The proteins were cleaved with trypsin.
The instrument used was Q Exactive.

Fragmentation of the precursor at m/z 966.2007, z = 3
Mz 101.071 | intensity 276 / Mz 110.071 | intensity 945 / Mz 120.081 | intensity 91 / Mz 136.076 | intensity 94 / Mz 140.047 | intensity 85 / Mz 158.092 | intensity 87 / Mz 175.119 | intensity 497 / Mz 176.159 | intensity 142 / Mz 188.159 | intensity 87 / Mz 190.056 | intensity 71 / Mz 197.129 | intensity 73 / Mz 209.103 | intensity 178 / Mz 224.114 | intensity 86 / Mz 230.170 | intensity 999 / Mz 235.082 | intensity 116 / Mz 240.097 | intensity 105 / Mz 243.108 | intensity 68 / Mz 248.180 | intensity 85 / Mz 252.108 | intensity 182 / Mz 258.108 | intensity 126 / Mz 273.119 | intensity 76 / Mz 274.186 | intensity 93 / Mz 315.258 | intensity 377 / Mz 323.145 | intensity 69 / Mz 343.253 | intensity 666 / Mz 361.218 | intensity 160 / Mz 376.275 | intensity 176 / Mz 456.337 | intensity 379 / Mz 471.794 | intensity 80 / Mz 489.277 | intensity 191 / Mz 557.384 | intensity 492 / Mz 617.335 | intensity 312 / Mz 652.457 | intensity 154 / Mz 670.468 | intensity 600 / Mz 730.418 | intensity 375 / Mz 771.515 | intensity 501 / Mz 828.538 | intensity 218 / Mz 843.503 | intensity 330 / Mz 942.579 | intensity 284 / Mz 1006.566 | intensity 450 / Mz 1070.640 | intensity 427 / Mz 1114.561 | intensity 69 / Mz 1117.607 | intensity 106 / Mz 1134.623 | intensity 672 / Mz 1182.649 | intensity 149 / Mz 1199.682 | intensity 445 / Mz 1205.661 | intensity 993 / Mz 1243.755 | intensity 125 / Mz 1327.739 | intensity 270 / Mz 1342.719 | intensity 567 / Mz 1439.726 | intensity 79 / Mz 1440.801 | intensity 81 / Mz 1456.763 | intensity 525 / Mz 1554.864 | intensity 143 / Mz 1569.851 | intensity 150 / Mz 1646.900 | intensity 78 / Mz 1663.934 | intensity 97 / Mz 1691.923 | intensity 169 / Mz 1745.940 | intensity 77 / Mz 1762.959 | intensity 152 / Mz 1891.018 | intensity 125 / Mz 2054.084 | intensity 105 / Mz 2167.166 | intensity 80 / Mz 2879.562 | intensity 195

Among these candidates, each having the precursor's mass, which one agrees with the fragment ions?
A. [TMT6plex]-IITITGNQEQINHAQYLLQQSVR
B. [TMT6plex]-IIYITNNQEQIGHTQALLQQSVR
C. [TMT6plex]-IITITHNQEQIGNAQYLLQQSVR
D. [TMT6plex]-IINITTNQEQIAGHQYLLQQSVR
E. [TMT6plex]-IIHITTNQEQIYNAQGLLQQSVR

A.

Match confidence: confident
Fragment matches:
immonium Q	101.071
immonium H	110.071
immonium Y	136.076
y1-NH3+	158.092
y1+	175.119
int HA	209.103
int NH-CO	224.114
intact tag	230.170
int QE-H2O	240.097
int NQ	243.108
int NH	252.108
int QE	258.108
int TGN	273.119
y2+	274.186
a1+	315.258
int NHA	323.145
b1+	343.253
y3+	361.218
b2+	456.337
y4+	489.277
b3+	557.384
y5+	617.335
b4-H2O+	652.457
b4+	670.468
y6+	730.418
b5+	771.515
b6+	828.538
y7+	843.503
b7+	942.579
y8+	1006.566
b8+	1070.640
y9-NH3+	1117.607
y9+	1134.623
b9-NH3+	1182.649
b9+	1199.682
y10+	1205.661
b10+	1327.739
y11+	1342.719
y12-NH3+	1439.726
y12+	1456.763
b12+	1554.864
y13+	1569.851
a13+	1663.934
b13+	1691.923
b14-NH3+	1745.940
b14+	1762.959
b15+	1891.018
b16+	2054.084
b17+	2167.166